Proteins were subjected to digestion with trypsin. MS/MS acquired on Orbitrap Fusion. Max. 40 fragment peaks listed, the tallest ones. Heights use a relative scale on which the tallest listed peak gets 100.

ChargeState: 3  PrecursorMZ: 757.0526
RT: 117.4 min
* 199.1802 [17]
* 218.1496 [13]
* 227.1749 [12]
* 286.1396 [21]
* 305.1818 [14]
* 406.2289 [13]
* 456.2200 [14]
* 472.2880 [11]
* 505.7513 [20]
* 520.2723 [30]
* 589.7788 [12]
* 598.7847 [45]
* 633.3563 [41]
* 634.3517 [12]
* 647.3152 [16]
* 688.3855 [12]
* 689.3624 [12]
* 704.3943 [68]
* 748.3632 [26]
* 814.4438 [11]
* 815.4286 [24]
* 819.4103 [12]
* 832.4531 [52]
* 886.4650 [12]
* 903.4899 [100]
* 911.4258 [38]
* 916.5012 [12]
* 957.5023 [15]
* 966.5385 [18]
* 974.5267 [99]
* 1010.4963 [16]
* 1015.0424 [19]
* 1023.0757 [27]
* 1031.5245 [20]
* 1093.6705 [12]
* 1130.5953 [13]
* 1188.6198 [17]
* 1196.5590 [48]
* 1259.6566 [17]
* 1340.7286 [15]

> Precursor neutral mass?
Subtract 1.00728 from the m/z and multiply the result by 3: 2268.136 Da.

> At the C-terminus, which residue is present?
Lysine (K)

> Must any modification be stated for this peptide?
No, nothing to report.

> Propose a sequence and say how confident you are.
* NEKFQTYVADVAAQALNTSAK	almost certain, 99%

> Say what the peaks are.
218.1496 [y2]; 286.1396 [int. VAD]; 305.1818 [y3]; 406.2289 [y4]; 456.2200 [b7^2]; 505.7513 [b8^2]; 520.2723 [y5]; 589.7788 [b10-H2O^2]; 598.7847 [b10^2]; 633.3563 [y6]; 647.3152 [b5]; 704.3943 [y7]; 748.3632 [b6]; 814.4438 [y8-H2O]; 815.4286 [y8-NH3]; 832.4531 [y8]; 886.4650 [y9-NH3]; 903.4899 [y9]; 911.4258 [b7]; 957.5023 [y10-NH3]; 974.5267 [y10]; 1010.4963 [b8]; 1188.6198 [y12]; 1196.5590 [b10]; 1259.6566 [y13]; 1340.7286 [y14-H2O]

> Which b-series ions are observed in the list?
b5, b6, b7, b8 and b10.

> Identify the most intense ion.
Peak at m/z 903.4899, assigned y9: the last 9 residues (AQALNTSAK), charge 1+.

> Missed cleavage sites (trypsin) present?
The missed-cleavage count is 1, with no cut after K3.